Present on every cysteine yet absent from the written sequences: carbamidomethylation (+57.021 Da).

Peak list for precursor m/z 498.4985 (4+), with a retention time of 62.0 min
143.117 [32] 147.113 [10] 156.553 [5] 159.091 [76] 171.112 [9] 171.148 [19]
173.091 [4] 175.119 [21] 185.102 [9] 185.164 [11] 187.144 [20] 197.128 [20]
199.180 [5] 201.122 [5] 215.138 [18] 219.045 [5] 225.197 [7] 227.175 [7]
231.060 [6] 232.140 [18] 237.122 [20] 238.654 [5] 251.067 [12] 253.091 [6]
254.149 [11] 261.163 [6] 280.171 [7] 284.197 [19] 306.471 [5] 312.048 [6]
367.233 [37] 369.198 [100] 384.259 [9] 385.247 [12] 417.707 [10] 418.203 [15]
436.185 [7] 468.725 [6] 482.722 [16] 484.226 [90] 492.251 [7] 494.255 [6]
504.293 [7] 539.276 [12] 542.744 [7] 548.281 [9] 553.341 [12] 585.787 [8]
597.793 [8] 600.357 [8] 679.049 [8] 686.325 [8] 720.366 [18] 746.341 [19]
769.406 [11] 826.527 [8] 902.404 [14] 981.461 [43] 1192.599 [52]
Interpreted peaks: y1 (175.119); y2 (232.140); y3 (369.198); y3++ (185.102); y4 (484.226); b3 (384.259); b4++ (261.163); b8 (981.461); b2-NH3 (254.149); b3-NH3 (367.233); b4-NH3 (504.293); b6-NH3 (720.366); b7-H2O++ (417.707); b7-NH3++ (418.203); b8-NH3++ (482.722); int(DD) (231.060); int(DH) (253.091); imm(W) (159.091)
Candidates:
1. QK[+14.0157]LHTDDELNWLDHGR: 0.40
Measured neutral mass: 1989.965 Da

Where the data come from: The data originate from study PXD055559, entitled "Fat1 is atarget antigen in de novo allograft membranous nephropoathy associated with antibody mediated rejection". Species of origin: Homo sapiens. The sample: material: kidney allograft glomeruli (laser-microdissected, FFPE). The protease used was trypsin. MS instrument: Q Exactive.